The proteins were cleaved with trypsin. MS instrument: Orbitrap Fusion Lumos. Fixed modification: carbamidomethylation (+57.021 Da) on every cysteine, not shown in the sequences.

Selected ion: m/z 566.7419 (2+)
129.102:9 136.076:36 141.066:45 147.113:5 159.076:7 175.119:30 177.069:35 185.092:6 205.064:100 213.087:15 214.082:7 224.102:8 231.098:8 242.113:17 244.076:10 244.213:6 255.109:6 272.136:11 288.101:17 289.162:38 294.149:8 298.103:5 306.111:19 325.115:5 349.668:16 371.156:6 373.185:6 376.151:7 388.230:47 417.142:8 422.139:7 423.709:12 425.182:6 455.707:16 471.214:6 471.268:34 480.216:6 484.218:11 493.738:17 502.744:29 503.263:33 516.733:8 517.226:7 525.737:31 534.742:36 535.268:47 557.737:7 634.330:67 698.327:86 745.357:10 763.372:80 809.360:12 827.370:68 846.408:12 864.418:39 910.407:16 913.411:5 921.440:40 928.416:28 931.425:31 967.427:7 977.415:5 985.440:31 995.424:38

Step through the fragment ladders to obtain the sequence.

The 2+ precursor ion, m/z 566.7419, has neutral mass 1131.469 Da.

The y series is read from the C-terminus and starts from water plus a proton (19.018):
y1 175.119: +156.101 = R
y2 289.162: +114.043 = N
y3 388.230: +99.068 = V
y4 535.268: +147.038 = M(+15.99)
y5 698.327: +163.059 = Y
y6 827.370: +129.043 = E
y7 928.416: +101.046 = T
y8 985.440: +57.024 = G
Step from the last y ion to MH+: 147.04 = M(+15.99)

The b ions, taken from the N-terminus, build up from a proton (1.007):
b2 205.064: +204.057 = possibly G + M(+15.99) (order not shown)
b3 306.111: +101.047 = T

Calculated mass 1131.469 Da; matched peptide M[Oxidation]GTEYM[Oxidation]VNR.

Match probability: 99%
Annotated peaks: imm. Y (136.076), b2-CH4SO (141.066), int(GT) (159.076), y1 (175.119), a2 (177.069), b2 (205.064), int(TE-H2O) (213.087), int(TE) (231.098), b3-CH4SO (242.113), y2-NH3 (272.136), b3-H2O (288.101), y2 (289.162), b3 (306.111), y5++ (349.668), b4-CH4SO (371.156), y3 (388.230), b4-H2O (417.142), y7-H2O++ (455.707), y4-CH4SO (471.268), y8-H2O++ (484.218), prec-CH4SO++ (534.742), y4 (535.268), prec-H2O++ (557.737), y5-CH4SO (634.330), y5 (698.327), y6-CH4SO (763.372), y6-H2O (809.360), y6 (827.370), y7-CH4SO (864.418), y7-H2O (910.407), y8-CH4SO (921.440), y7 (928.416), y8-H2O (967.427), y8 (985.440)